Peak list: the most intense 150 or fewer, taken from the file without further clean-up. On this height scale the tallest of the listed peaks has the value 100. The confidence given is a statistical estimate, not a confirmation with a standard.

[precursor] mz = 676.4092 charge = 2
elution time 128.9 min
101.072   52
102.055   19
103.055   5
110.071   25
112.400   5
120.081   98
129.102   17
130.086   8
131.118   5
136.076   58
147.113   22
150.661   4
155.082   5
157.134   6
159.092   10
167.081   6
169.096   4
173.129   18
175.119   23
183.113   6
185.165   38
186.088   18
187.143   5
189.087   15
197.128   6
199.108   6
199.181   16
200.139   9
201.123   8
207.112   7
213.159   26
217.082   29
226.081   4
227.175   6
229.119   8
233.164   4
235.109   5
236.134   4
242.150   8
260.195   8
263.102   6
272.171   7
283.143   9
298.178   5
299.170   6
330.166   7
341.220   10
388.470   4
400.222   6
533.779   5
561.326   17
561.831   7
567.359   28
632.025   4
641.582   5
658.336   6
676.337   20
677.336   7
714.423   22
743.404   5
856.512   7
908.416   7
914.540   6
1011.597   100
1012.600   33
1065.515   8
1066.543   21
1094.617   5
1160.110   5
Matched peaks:
mz,ion
1011.597,y9
120.081,F immonium
101.072,Q immonium
185.165,a2
1012.600,y9 isotope
567.359,y5
213.159,b2
175.119,y1
714.423,y6
173.129,int. TV-CO
561.326,y10-H2O²⁺
341.220,b3
201.123,int. TV
242.150,int. LQ
561.831,y10-H2O²⁺ isotope
272.171,y2
914.540,y8
183.113,int. TV-H2O
197.128,int. PV
199.108,int. PT
298.178,int. PTV
Best match: VLQPTVFPVVPR
P(correct): 0.99
Formula: C65H106N16O15
Mass error: +1.1 ppm
Explained intensity: 52%
Source protein: Long-chain-fatty-acid--CoA ligase 1 (ACSL1, P33121)
Species: Homo sapiens
Measured neutral mass: 1350.804 Da

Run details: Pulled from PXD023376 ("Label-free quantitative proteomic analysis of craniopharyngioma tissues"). Species: Homo sapiens. The proteins were cleaved with trypsin. The peptide ions were fragmented by HCD; the mass spectrometer was Q Exactive Plus.